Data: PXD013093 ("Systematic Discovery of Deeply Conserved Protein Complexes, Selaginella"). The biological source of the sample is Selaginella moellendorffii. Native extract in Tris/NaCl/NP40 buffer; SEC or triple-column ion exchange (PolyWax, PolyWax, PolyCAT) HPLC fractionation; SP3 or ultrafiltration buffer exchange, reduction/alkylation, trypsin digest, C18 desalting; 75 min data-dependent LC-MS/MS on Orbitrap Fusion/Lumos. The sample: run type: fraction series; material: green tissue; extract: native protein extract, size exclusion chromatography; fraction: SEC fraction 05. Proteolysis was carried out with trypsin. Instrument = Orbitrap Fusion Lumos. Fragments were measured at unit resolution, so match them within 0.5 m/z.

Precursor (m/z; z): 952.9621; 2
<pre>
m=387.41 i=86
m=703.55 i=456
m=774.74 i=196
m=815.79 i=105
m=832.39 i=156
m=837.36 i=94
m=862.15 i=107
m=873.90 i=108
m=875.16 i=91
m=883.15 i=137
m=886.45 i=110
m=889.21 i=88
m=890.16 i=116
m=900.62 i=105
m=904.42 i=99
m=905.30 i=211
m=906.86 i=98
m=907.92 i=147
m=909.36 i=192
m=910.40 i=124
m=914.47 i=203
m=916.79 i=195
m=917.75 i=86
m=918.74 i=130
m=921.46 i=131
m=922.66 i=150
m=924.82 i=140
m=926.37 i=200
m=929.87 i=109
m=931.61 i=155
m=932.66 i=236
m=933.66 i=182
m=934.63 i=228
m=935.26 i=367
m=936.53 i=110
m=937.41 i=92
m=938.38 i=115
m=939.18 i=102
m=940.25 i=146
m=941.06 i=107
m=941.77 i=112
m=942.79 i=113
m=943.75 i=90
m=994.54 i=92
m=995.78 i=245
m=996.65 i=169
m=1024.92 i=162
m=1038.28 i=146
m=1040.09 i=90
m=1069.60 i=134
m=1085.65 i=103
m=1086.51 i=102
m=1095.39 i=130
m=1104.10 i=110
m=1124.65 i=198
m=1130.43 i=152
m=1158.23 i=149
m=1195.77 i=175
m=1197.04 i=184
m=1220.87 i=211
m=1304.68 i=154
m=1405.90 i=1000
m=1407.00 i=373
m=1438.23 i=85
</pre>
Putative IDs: {"ITDGLPLAEGM(+15.99)DTGLEEK": 0.90}
Elemental formula: C80H133N19O32S | Backbone bonds with an ion: 5 of 17 | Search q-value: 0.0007 | Protein: Uncharacterized protein (SELMODRAFT_228494, D8S389) | Location: 10-27 | Organism: Selaginella moellendorffii | Neutral mass: 1903.910 Da
What each peak is: 387.41: b(4) | 703.55: y(13)^2 | 995.78: y(9) | 996.65: y(9) M+1 | 1124.65: y(10) | 1195.77: y(11) | 1405.90: y(13) | 1407.00: y(13) M+1